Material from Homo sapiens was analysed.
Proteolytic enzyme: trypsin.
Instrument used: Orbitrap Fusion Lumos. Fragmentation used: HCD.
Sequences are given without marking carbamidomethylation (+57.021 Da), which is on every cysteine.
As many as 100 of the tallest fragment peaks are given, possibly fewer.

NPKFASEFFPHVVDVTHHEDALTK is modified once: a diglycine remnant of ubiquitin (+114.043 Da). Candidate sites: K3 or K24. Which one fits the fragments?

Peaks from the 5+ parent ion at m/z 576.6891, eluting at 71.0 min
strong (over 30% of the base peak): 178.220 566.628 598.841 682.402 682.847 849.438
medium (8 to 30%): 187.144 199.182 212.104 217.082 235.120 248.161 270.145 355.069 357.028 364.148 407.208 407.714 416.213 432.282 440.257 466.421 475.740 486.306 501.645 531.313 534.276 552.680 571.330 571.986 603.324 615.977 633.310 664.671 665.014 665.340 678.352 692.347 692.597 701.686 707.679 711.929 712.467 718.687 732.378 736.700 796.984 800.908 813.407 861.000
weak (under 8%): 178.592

The site of modification is K3; the peptide is NPK(+114.04)FASEFFPHVVDVTHHEDALTK. Fits K3, not K24: y15+++ at 566.628, y12++ at 682.847 and y15++ at 849.438.

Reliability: 99%
Identified fragments: 248.161: y2 | 432.282: y4 | 813.407: y7 | 407.208: y7++ | 475.740: y8++ | 633.310: y11++ | 682.847: y12++ | 732.378: y13++ | 800.908: y14++ | 534.276: y14+++ | 849.438: y15++ | 566.628: y15+++ | 664.671: y17+++ | 707.679: y18+++ | 736.700: y19+++ | 212.104: b2 | 364.148: internal SEF